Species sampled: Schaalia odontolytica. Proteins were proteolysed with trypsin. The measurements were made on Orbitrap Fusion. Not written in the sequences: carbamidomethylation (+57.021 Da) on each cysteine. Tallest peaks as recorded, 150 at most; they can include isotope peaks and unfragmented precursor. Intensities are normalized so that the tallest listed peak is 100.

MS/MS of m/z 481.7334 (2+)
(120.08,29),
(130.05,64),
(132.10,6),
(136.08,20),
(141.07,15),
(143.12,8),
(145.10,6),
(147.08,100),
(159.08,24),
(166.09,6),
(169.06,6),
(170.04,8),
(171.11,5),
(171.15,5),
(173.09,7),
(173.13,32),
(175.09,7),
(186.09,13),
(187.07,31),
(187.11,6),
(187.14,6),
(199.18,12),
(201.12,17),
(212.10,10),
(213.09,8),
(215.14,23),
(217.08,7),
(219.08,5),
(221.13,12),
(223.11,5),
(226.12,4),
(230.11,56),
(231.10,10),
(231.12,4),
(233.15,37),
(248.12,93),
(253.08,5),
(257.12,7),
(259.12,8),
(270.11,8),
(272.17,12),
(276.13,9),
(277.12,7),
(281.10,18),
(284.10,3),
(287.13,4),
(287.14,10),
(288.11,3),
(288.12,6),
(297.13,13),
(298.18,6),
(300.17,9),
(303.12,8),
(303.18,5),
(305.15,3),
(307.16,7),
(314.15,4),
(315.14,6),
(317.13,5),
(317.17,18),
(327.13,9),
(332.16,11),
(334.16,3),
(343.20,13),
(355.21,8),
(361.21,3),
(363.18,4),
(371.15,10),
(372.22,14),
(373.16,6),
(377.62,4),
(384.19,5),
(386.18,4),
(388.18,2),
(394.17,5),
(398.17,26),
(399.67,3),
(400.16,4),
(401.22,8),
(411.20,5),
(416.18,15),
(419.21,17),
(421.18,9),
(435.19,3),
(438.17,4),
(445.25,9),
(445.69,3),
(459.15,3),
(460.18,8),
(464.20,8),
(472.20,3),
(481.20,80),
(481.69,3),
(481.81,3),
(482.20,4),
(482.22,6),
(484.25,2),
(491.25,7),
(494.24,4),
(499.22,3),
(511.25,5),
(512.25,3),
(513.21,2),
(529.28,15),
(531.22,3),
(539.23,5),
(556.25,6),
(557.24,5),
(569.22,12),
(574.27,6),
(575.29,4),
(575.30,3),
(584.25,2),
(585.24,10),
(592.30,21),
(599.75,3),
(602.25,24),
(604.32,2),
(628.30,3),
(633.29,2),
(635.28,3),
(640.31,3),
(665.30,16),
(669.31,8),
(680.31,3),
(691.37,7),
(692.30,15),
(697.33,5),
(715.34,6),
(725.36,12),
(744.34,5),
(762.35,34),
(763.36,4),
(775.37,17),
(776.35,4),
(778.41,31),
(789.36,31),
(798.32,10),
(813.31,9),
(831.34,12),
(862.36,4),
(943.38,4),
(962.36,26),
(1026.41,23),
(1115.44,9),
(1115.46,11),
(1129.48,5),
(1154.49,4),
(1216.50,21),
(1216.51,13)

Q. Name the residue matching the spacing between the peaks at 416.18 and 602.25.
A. Taking the difference yields 186.07, in agreement with tryptophan (W), residue mass 186.08.

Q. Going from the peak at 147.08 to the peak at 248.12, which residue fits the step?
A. Taking the difference yields 101.04, in agreement with threonine (T), residue mass 101.05.

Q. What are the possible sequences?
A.
1) ADTQWLTQ - 99%

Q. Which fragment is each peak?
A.
| m/z | ion |
|---|---|
| 147.08 | y1+ |
| 248.12 | y2+ |
| 361.21 | y3+ |
| 187.07 | b2+ |
| 288.12 | b3+ |
| 416.18 | b4+ |
| 602.25 | b5+ |
| 715.34 | b6+ |
| 130.05 | y1-NH3+ |
| 230.11 | y2-H2O+ |
| 231.10 | y2-NH3+ |
| 343.20 | y3-H2O+ |
| 529.28 | y4-H2O+ |
| 169.06 | b2-H2O+ |
| 270.11 | b3-H2O+ |
| 398.17 | b4-H2O+ |
| 584.25 | b5-H2O+ |
| 697.33 | b6-H2O+ |
| 159.08 | a2+ |
| 388.18 | a4+ |
| 401.22 | int WLT |
| 531.22 | int DTQW |
| 231.12 | y2-H2O+ M+1 |

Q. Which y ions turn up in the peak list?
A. y1, y2 and y3.

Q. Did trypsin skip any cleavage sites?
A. Zero missed sites.

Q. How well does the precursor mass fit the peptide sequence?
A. +1.8 ppm, based on a calculated m/z of 481.7325.

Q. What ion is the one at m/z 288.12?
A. Peak at m/z 288.12, assigned b3+: the first 3 residues (ADT), charge 1+.